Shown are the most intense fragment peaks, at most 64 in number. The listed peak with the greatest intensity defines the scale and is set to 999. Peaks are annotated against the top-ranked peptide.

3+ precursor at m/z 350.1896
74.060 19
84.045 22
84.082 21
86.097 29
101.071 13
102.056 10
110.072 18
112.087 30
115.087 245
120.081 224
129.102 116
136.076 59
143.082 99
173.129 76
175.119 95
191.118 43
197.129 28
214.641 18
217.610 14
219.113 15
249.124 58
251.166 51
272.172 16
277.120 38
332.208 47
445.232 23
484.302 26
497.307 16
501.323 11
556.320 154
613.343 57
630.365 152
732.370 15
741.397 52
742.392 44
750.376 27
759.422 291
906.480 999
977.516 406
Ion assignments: y1 (175.119), y4 (501.323), y4 2+ (251.166), y5 (630.365), y6 (759.422), y7 (906.480), y8 (977.516), b2 (143.082), y4-NH3 (484.302), y5-NH3 (613.343), y6-H2O (741.397), y6-NH3 (742.392), y7-NH3 2+ (445.232), a2 (115.087), int. AF-CO (191.118), int. AF (219.113), int. FE-CO (249.124), int. FE (277.120), E-H2O immonium (84.045), E immonium (102.056), R-NH3 immonium (112.087), F immonium (120.081)
Plausible peptides:
#1 AAFEEAVRR (99%)
Modified residues: none | Chemical formula: C45H73N15O14 | Calculated monoisotopic mass: 1047.5461 Da | Precursor mass error: +0.8 ppm | Share of listed intensity explained: 81% | Cleavages seen: 6 of 8 | Neutral mass: 1047.547 Da | Order taken from the database: A6-R8

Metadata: The material is from Homo sapiens. Conditions of this sample: extract: MHC class I immunoprecipitated peptides. No protease digestion was performed before the peptides were measured. Instrument for these spectra: orbitrap.